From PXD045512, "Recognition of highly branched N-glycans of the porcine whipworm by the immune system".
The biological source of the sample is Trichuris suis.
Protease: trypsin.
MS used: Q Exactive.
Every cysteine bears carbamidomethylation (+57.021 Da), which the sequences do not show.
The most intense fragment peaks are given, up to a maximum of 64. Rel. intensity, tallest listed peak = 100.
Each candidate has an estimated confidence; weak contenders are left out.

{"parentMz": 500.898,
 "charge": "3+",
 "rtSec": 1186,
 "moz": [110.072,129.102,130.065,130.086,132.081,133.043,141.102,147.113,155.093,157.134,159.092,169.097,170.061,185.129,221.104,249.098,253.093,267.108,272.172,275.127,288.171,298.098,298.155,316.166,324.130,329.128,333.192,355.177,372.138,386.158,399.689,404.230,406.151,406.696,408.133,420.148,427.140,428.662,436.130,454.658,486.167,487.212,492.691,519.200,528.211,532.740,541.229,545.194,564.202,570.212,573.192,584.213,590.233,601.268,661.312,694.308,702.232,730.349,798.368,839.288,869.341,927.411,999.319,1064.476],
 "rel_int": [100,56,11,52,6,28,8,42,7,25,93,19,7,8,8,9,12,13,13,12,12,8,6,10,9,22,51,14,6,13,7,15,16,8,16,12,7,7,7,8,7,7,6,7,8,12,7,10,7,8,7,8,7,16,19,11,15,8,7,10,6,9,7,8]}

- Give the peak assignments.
  - 110.072: imm. H
- 129.102: y1-H2O
- 130.086: y1-NH3
- 133.043: imm. C(cam)
- 141.102: internal PA-CO
- 147.113: y1
- 157.134: a2
- 159.092: imm. W
- 169.097: internal PA
- 185.129: b2
- 249.098: internal HE-H2O
- 253.093: internal DH
- 267.108: internal HE
- 275.127: internal HH
- 298.098: internal HC
- 316.166: y2-NH3
- 324.130: internal ADH
- 329.128: internal CPA
- 333.192: y2
- 355.177: internal PAW
- 399.689: y6++
- 404.230: y3
- 427.140: internal EHC
- 532.740: y8++
- 541.229: internal HHEH
- 564.202: internal HEHC
- 601.268: y9++
- 661.312: y5
- 694.308: y11++
- 798.368: y6
- 927.411: y7
- 1064.476: y8

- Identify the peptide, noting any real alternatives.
  LADHHEHCPAWK
Match confidence: near certain